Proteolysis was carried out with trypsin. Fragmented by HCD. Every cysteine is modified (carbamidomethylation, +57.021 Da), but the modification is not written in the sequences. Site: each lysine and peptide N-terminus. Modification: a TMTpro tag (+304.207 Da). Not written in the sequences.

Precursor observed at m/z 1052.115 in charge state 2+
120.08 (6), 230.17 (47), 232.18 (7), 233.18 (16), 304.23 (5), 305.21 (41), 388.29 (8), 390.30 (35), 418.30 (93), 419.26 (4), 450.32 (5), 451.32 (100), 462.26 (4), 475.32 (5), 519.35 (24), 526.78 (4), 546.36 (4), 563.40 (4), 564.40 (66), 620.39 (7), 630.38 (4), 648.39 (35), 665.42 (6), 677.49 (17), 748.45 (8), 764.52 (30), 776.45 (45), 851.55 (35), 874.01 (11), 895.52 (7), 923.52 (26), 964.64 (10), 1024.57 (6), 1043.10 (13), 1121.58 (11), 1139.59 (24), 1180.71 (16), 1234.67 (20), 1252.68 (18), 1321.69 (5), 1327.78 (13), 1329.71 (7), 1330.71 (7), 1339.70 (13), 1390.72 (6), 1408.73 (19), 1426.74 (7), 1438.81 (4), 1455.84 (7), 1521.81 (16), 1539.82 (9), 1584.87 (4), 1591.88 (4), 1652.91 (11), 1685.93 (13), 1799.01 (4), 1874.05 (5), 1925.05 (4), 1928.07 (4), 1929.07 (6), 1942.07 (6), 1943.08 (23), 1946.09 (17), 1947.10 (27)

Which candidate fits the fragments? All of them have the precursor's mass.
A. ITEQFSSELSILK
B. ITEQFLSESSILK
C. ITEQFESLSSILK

C: ITEQFESLSSILK. b and y ions with a match: 18 for A, 20 for B and 22 for C.

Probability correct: 0.99
Ion assignments:
120.08	immonium F
305.21	intact tag
390.30	a1
418.30	b1
451.32	y1
519.35	b2
564.40	y2
620.39	a3
630.38	b3-H2O
648.39	b3
677.49	y3
748.45	a4
764.52	y4
776.45	b4
851.55	y5
895.52	a5
923.52	b5
964.64	y6
1043.10	precursor-H2O(2+)
1121.58	b7-H2O
1139.59	b7
1180.71	y8
1234.67	b8-H2O
1252.68	b8
1321.69	b9-H2O
1327.78	y9
1339.70	b9
1408.73	b10-H2O
1426.74	b10
1438.81	y10-NH3
1455.84	y10
1521.81	b11-H2O
1539.82	b11
1584.87	y11
1652.91	b12
1685.93	y12